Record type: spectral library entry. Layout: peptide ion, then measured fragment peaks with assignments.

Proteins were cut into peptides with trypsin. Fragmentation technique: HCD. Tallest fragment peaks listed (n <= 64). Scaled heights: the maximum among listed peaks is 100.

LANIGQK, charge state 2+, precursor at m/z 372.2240
'73.047','2'
'84.045','1' (imm. Q-NH3)
'84.081','3' (imm. K-NH3)
'86.097','100' (imm. L/I)
'86.101','2'
'87.056','4' (imm. N)
'91.058','2'
'98.097','1'
'101.071','2' (imm. Q)
'110.071','1'
'129.102','8' (y1-H2O)
'130.086','2' (y1-NH3)
'143.118','13'
'147.113','7' (y1)
'157.133','27' (a2)
'169.060','1'
'173.128','2'
'185.128','13' (b2)
'186.087','5' (int(AN))
'200.139','5' (int(NI-CO))
'201.123','1'
'211.180','1'
'218.149','1'
'228.134','4' (int(NI))
'240.133','1'
'244.092','1'
'256.201','3'
'257.160','1' (y2-H2O)
'258.144','2' (y2-NH3)
'275.170','2' (y2)
'285.009','2'
'289.186','1'
'297.154','1'
'299.170','5' (b3)
'315.166','2' (y3-NH3)
'332.192','13' (y3)
'355.069','2'
'445.275','5' (y4)
'461.234','4'
'542.289','3' (y5-NH3)
'559.318','13' (y5)
'574.318','2'
'613.328','2' (y6-NH3)
'630.355','15' (y6)
Reliability: 0.99